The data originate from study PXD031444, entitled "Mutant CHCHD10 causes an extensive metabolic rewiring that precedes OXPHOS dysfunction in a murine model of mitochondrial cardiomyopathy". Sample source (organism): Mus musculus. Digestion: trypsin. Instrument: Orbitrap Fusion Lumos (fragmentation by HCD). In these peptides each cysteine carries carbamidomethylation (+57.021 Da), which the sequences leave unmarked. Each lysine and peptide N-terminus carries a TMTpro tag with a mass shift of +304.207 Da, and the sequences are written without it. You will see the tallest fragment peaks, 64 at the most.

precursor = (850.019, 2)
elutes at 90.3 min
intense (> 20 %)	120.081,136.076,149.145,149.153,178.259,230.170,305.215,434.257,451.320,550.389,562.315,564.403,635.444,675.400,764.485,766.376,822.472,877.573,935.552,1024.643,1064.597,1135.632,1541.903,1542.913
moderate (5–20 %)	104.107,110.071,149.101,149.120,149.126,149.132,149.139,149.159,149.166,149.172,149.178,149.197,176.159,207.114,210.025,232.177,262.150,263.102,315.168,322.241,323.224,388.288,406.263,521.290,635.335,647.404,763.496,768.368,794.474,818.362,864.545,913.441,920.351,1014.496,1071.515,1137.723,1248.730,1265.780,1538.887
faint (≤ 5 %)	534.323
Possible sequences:
- EQLFLEALK, 99%
Molecular formula: C67[13C]14H133N13[15N]4O21
Calculated monoisotopic mass: 1698.0213 Da
Intensity explained: 52%
Cleavages seen: 8 of 8
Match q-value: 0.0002
Source protein: IgG receptor FcRn large subunit p51 (Fcgrt, Q61559)
Organism: Mus musculus
Ion assignments: y1 at 451.320; y2 at 564.403; y3 at 635.444; y4 at 764.485; y5 at 877.573; y6 at 1024.643; y7 at 1137.723; y8 at 1265.780; b1 at 434.257; b2 at 562.315; b3 at 675.400; b4 at 822.472; b5 at 935.552; b6 at 1064.597; b7 at 1135.632; a1 at 406.263; a2 at 534.323; a3 at 647.404; a4 at 794.474; immonium F at 120.081; whole tag at 305.215